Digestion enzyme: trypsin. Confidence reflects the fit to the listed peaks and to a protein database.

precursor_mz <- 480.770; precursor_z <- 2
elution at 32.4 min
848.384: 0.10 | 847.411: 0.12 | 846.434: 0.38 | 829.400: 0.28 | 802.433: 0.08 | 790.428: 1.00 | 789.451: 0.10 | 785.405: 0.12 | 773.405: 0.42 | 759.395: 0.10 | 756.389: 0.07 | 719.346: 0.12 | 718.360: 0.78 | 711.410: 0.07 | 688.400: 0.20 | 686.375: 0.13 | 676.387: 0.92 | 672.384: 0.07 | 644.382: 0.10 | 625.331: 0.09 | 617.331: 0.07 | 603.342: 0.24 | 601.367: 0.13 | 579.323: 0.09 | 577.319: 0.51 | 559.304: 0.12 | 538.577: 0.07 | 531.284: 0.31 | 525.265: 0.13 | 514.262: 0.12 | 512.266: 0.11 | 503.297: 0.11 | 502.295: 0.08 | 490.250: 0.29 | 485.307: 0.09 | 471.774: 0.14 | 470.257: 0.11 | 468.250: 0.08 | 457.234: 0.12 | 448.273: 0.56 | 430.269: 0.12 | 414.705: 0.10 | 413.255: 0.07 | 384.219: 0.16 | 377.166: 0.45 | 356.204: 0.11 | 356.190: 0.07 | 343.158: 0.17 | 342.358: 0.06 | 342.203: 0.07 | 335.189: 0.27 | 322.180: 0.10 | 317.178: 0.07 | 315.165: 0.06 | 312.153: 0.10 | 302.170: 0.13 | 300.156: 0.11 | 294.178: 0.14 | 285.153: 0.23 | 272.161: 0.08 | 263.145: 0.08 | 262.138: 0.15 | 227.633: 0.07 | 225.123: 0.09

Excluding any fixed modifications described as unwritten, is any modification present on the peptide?
Yes: carbamidomethylation on the N-terminus.

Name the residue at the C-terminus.
Lysine, K.

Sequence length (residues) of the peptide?
Length: 8 residues.

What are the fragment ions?
335.19 [y3 +STK] | 448.27 [y4 +L] | 577.32 [y5 +E] | 676.39 [y6 +V] | 790.43 [y7 +N] | 285.15 [b2 +(cam)-IN] | 384.22 [b3 +V] | 317.18 [y3-H2O] | 430.27 [y4-H2O] | 559.30 [y5-H2O] | 773.41 [y7-NH3] | 471.77 [precursor-H2O(2+)] | 302.17 [int. LST] | 343.16 [int. NVE]

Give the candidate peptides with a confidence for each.
1. (cam)-INVELSTK (fairly confident)